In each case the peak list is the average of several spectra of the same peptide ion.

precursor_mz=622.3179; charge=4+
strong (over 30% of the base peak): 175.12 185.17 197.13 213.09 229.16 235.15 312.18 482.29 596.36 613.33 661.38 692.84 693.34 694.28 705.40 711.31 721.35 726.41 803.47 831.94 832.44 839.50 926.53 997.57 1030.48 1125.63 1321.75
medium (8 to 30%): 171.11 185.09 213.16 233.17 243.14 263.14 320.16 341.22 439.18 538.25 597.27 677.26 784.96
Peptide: VYGYNNIPDEPVQASLIMGIHR (prob. 99%)
Elemental formula: C111H172N30O33S; Calculated mass: 2485.2424 Da; Bond coverage: 15 of 21; Stretches of unproven order: V1-Y2, Y4-N5, P8-E10, P11-V12, G19-I20
Fragment matches: 171.11 [int(GI)], 175.12 [y1], 185.09 [int(PD-CO)], 197.13 [int(PV)], 213.09 [int(PD)], 235.15 [a2], 263.14 [b2], 312.18 [y2], 320.16 [b3], 439.18 [int(PDEP)], 482.29 [y4], 538.25 [int(PDEPV)], 597.27 [b5], 613.33 [y5], 661.38 [y12(2+)], 694.28 [b6-NH3], 711.31 [b6], 726.41 [y6], 831.94 [y15(2+)], 832.44 [y15(2+) isotope], 839.50 [y7], 926.53 [y8], 997.57 [y9], 1125.63 [y10], 1321.75 [y12]

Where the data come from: Species sampled: Escherichia coli. Precursor fragmentation: HCD.